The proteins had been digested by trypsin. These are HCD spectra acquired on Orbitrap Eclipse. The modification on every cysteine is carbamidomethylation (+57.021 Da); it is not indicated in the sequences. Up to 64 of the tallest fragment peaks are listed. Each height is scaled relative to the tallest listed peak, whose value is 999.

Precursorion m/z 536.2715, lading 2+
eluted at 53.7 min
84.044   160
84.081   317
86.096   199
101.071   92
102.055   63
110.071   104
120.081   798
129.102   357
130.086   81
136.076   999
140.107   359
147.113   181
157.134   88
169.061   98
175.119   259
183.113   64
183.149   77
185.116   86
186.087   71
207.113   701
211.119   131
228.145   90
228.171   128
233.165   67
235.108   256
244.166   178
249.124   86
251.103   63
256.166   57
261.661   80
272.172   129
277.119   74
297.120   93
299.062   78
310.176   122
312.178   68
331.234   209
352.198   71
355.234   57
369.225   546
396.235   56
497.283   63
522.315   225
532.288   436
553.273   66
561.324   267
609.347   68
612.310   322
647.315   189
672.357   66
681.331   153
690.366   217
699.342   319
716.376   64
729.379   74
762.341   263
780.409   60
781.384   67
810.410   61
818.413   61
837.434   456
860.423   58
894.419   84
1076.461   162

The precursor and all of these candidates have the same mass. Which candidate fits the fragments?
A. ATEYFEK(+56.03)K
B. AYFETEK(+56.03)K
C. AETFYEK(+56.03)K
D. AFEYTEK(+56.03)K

Which one? B, AYFETEK(+56.03)K. Matching the b and y ions to the spectrum gives 2 for A, 6 for B, 3 for C and 3 for D.

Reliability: 90%
Peak annotations: imm Y (136.076), imm F (120.081), a2 (207.113), y6 (837.434), y1-H2O (129.102), imm K-NH3 (84.081), y4 (561.324), b2 (235.108), y5 (690.366), y2 (331.234), y1 (147.113), imm E-H2O (84.044), y1-NH3 (130.086), y5-H2O (672.357), imm E (102.055)